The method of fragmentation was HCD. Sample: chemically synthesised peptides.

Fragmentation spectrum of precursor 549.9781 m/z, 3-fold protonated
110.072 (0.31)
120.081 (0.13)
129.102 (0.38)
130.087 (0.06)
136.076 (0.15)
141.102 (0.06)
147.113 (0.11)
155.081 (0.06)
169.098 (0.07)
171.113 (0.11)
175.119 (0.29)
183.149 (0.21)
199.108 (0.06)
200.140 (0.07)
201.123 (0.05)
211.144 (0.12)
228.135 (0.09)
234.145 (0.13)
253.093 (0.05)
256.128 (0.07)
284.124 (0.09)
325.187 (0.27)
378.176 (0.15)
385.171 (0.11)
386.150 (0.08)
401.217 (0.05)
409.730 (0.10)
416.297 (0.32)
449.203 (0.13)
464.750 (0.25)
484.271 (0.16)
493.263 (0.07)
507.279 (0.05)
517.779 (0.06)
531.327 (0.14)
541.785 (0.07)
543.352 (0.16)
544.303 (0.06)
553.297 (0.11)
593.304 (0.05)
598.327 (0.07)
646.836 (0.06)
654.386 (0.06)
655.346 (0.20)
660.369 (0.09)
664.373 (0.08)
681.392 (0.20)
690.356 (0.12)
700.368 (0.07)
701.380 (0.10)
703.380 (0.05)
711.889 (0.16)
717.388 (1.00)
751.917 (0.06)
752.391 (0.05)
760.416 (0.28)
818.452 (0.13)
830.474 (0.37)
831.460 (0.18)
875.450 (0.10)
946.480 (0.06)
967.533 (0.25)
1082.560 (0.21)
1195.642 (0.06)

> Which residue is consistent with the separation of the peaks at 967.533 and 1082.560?
A gap of 115.027 fits aspartate (D), residue mass 115.027.

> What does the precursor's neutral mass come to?
Neutral mass = 3 × (m/z − 1.00728) = 1646.912 Da.

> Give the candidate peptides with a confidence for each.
{"KPLNIDHLGEDKLR": "firm"}

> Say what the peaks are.
175.12 = y(1)+, 416.30 = y(3)+, 531.33 = y(4)+, 660.37 = y(5)+, 717.39 = y(6)+, 830.47 = y(7)+, 967.53 = y(8)+, 484.27 = y(8)++, 1082.56 = y(9)+, 541.79 = y(9)++, 1195.64 = y(10)+, 598.33 = y(10)++, 655.35 = y(11)++, 711.89 = y(12)++, 760.42 = y(13)++, 507.28 = y(13)+++, 681.39 = b(6)+, 818.45 = b(7)+, 409.73 = b(7)++, 200.14 = y(3)-NH3++, 700.37 = y(6)-NH3+, 646.84 = y(11)-NH3++, 703.38 = y(12)-NH3++, 664.37 = b(6)-NH3+, 401.22 = b(7)-NH3++, 544.30 = precursor-NH3+++, 171.11 = internal LG, 183.15 = internal PL-CO, 211.14 = internal PL, 228.14 = internal LN, 253.09 = internal DH, 325.19 = internal PLN, 553.30 = internal PLNID, 690.36 = internal PLNIDH, 110.07 = immonium H